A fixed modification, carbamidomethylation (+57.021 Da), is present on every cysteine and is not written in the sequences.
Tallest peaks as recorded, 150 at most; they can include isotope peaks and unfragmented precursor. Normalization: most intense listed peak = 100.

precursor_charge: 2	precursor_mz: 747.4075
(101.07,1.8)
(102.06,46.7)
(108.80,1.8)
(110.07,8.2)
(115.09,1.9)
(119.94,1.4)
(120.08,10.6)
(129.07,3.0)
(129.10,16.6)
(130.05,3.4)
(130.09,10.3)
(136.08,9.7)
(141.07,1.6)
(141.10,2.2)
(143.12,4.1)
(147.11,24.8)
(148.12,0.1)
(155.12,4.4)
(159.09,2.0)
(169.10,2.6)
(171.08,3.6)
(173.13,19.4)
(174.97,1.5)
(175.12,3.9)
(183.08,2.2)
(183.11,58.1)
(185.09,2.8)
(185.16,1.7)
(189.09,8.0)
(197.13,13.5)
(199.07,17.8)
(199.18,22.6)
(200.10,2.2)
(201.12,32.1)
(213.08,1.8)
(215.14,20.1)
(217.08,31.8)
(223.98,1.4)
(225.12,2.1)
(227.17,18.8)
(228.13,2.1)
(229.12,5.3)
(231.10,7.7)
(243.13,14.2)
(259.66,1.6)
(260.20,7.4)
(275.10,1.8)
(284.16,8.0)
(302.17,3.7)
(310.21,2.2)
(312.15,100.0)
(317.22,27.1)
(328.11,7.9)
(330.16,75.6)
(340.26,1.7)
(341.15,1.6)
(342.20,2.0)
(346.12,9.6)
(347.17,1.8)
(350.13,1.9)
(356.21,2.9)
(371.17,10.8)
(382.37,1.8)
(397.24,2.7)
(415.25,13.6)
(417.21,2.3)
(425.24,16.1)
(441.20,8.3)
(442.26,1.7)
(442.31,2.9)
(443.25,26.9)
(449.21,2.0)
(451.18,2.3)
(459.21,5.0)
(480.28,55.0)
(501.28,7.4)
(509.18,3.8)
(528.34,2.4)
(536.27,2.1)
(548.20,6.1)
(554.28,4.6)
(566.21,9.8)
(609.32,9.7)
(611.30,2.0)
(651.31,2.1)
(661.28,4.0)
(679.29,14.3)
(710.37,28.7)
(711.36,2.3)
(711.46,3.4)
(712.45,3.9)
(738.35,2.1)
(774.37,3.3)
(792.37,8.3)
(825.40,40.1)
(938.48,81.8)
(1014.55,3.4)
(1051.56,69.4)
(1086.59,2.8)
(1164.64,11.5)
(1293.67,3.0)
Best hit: LSEIIIDTEYGIK, probability 99%
Modified residues: none
Calculated mass: 1492.8025 Da
Mass error: -1.4 ppm
Intensity explained: 81%
Source protein: CobQ/CobB/MinD/ParA nucleotide binding domain-containing protein (HMPREF9195_01577, A0AA87TG75)
Protein positions: 98-110
Peak identities: y1 = 147.11, y2 = 260.20, y3 = 317.22, y4 = 480.28, y5 = 609.32, y6 = 710.37, y7 = 825.40, y8 = 938.48, y9 = 1051.56, y10 = 1164.64, b2 = 201.12, b3 = 330.16, b4 = 443.25, y1-H2O = 129.10, y1-NH3 = 130.09, b2-H2O = 183.11, b3-H2O = 312.15, b4-H2O = 425.24, a2 = 173.13, a3 = 302.17, a4 = 415.25, internal SE-CO = 189.09, internal SE-H2O = 199.07, internal II-CO = 199.18, internal EI-CO = 215.14, internal SE = 217.08, internal EI-H2O = 225.12, internal II = 227.17, internal ID = 229.12, internal TE = 231.10, internal EI = 243.13, internal DTE-H2O = 328.11, internal III = 340.26, internal DTE = 346.12, internal EYG = 350.13, internal EII = 356.21, internal TEYG = 451.18, internal IDTE = 459.21, internal DTEY = 509.18, E immonium = 102.06, Y immonium = 136.08, y1 13C = 148.12

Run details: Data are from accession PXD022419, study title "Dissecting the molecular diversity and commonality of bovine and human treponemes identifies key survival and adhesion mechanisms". Conditions of this sample: material: cell pellet. The protease used was trypsin. Analysis was carried out on Q Exactive.